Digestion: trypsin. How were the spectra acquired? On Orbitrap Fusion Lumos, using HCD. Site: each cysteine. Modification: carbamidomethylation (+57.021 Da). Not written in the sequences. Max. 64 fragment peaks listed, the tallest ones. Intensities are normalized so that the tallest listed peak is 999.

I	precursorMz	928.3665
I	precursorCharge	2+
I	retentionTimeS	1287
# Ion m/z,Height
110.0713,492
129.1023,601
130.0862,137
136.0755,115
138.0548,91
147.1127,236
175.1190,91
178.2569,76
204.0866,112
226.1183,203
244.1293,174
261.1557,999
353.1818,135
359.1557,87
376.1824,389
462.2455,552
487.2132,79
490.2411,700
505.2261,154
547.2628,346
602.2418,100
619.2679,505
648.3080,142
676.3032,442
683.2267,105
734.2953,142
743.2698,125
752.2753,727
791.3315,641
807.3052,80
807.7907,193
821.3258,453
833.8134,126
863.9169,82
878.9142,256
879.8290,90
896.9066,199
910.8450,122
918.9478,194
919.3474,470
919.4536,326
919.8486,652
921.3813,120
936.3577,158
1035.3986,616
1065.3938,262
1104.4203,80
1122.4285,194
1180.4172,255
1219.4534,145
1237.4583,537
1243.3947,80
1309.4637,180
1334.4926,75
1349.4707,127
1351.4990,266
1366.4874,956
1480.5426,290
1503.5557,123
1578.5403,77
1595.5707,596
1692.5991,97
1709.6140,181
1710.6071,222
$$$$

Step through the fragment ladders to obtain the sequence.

The precursor, m/z 928.3665 with charge state 2+, has neutral mass 1854.718 Da.

y ions, from the C-terminus, starting at water plus a proton (19.018):
y1 147.1127: +128.0949 = K
y2 261.1557: +114.0430 = N
y3 376.1824: +115.0267 = D
y4 505.2261: +129.0437 = E
y5 619.2679: +114.0418 = N
y6 734.2953: +115.0274 = D
y7 821.3258: +87.0305 = S
y8 936.3577: +115.0319 = D
y9 1065.3938: +129.0361 = E
y10 1180.4172: +115.0234 = D
y11 1309.4637: +129.0465 = E
y12 1366.4874: +57.0237 = G
y13 1503.5557: +137.0683 = H
MH+ exceeds the last y ion by 352.17, corresponding to residues left unassigned

From the N-terminus, the b series, with one proton (1.007) as its origin:
b? 353.1818: +352.1745 = residues left unassigned
b? 490.2411: +137.0593 = H
b? 547.2628: +57.0217 = G
b? 676.3032: +129.0404 = E
b? 791.3315: +115.0283 = D
b? 1035.3986: +244.0671 = a gap that fits D + E (order open)
b? 1122.4285: +87.0299 = S
b? 1237.4583: +115.0298 = D
b? 1351.4990: +114.0407 = N
b? 1480.5426: +129.0436 = E
b? 1595.5707: +115.0281 = D
b? 1709.6140: +114.0433 = N
MH+ less water exceeds the last b ion by 128.10, corresponding to K

Sequence with mass gaps: [352.1745]HGEDEDSDNEDNK.

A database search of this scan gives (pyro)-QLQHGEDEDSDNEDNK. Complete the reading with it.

352.1745 Da is (pyro)-QLQ, whose residues add up to 352.175.
Its calculated mass is 1854.714 Da, and the precursor gives 1854.718.

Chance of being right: 0.99
Explained peaks: 147.1127 -> y1, 261.1557 -> y2, 376.1824 -> y3, 505.2261 -> y4, 619.2679 -> y5, 734.2953 -> y6, 821.3258 -> y7, 936.3577 -> y8, 1065.3938 -> y9, 1180.4172 -> y10, 1309.4637 -> y11, 1366.4874 -> y12, 1503.5557 -> y13, 752.2753 -> y13++, 353.1818 -> b3, 490.2411 -> b4, 547.2628 -> b5, 676.3032 -> b6, 791.3315 -> b7, 1035.3986 -> b9, 1122.4285 -> b10, 1237.4583 -> b11, 1351.4990 -> b12, 1480.5426 -> b13, 1595.5707 -> b14, 1709.6140 -> b15, 129.1023 -> y1-H2O, 130.0862 -> y1-NH3, 244.1293 -> y2-NH3, 359.1557 -> y3-NH3, 487.2132 -> y4-H2O, 602.2418 -> y5-NH3, 1349.4707 -> y12-NH3, 743.2698 -> y13-H2O++, 807.3052 -> y14-H2O++, 807.7907 -> y14-NH3++, 1104.4203 -> b10-H2O, 1219.4534 -> b11-H2O, 1578.5403 -> b14-NH3, 1692.5991 -> b15-NH3, 462.2455 -> a4, 648.3080 -> a6, 919.8486 -> prec-NH3++, 110.0713 -> imm. H, 1710.6071 -> b15 M+1